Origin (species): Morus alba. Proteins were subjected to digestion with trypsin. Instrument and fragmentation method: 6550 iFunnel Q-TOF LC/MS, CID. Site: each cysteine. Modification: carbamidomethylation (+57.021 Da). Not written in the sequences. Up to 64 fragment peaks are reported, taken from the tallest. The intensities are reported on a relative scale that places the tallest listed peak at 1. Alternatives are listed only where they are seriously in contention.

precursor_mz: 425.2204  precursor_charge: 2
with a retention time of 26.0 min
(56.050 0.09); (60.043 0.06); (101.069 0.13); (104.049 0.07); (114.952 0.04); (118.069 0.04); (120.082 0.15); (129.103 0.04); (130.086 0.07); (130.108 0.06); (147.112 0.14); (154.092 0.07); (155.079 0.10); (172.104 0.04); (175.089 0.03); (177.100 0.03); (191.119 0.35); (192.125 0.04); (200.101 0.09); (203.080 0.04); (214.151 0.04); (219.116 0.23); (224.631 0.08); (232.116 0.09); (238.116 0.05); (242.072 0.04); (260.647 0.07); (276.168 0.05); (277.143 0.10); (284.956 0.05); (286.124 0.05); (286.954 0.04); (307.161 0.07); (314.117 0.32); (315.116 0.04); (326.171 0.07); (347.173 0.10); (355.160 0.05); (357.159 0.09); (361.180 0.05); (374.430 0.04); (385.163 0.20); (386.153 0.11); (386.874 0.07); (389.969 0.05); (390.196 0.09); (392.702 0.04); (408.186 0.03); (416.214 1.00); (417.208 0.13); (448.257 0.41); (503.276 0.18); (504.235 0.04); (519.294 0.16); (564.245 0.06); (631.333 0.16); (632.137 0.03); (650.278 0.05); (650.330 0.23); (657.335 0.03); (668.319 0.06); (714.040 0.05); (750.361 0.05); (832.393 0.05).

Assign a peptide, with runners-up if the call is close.
QAMAPGFK (fairly confident, 95%)

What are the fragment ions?
120.082: F immonium
129.103: y1-H2O
130.086: y1-NH3
147.112: y1
200.101: b2
224.631: y4++
276.168: y2-H2O
314.117: b3-NH3
357.159: int(MAPG)
416.214: precursor-H2O++
448.257: y4
519.294: y5
650.330: y6

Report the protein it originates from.
Serine hydroxymethyltransferase (L484_026837, W9RUJ2, Morus notabilis), residues 305 to 312.

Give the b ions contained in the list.
b2.

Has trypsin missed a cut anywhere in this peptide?
Zero.